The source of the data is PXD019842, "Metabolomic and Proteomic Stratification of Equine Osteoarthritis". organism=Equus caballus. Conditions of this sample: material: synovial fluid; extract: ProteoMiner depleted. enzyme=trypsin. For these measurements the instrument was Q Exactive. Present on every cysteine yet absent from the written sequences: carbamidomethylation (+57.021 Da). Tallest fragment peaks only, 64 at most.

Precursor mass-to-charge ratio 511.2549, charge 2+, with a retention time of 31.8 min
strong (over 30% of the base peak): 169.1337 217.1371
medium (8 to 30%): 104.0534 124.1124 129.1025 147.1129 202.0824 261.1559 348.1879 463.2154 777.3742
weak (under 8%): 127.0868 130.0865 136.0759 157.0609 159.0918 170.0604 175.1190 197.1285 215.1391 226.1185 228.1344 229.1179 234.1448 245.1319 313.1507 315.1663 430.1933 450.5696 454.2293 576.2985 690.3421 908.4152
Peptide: LMSNLDSNK
Match confidence: secure
Formula: C41H72N12O16S | Precursor error: +4.2 ppm | Bond coverage: 8 of 8 | Neutral mass: 1020.495 Da
Annotated peaks: 147.1129 is y1 +K, 261.1559 is y2 +N, 348.1879 is y3 +S, 463.2154 is y4 +D, 576.2985 is y5 +L, 690.3421 is y6 +N, 777.3742 is y7 +S, 908.4152 is y8 +M, 245.1319 is b2 +LM, 129.1025 is y1-H2O, 130.0865 is y1-NH3, 217.1371 is a2, 202.0824 is internal SN, 228.1344 is internal NL, 229.1179 is internal LD, 315.1663 is internal SNL, 430.1933 is internal SNLD, 104.0534 is Imm-M